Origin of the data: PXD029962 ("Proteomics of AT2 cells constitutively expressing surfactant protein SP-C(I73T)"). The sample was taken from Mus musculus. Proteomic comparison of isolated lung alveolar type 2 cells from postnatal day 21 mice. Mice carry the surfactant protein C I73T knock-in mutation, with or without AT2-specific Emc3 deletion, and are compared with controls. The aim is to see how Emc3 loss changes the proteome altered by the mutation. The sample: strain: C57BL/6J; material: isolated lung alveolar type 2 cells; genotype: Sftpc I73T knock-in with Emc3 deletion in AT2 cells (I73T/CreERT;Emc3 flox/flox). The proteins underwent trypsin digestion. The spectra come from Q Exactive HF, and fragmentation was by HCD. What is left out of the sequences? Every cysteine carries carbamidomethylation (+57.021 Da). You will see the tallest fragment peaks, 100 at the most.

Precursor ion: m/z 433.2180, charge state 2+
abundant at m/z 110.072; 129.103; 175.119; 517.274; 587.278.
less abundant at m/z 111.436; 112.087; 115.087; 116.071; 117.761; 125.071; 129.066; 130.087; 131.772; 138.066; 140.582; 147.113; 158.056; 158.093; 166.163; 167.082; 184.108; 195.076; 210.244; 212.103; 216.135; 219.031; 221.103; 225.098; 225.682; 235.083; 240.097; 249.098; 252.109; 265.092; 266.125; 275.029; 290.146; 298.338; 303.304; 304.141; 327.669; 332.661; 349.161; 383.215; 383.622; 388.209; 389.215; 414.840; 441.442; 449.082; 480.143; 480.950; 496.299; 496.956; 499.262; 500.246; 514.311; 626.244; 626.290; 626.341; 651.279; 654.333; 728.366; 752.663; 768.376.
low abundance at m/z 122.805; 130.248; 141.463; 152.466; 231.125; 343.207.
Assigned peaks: immonium H 110.072; immonium R-NH3 112.087; y1-NH3 158.093; y1 175.119; a2 184.108; b2-NH3 195.076; b2 212.103; NH internal 252.109; HQ internal 266.125; y2 290.146; y5++ 327.669; b3 349.161; y3 389.215; y4-H2O 499.262; y4-NH3 500.246; y4 517.274; y5 654.333; y6 768.376
First choice: PNHQVDR [0.99]
PTMs: none; Elemental formula: C35H56N14O12; Theoretical neutral mass: 864.4202 Da; Precursor error: +1.4 ppm; Bonds covered: 6 of 6; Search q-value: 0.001; Source protein: Epidermal growth factor receptor kinase substrate 8 (Eps8, Q08509); Protein positions: 516-522; Observed mass: 864.421 Da; Cleavage: one end was not made by the enzyme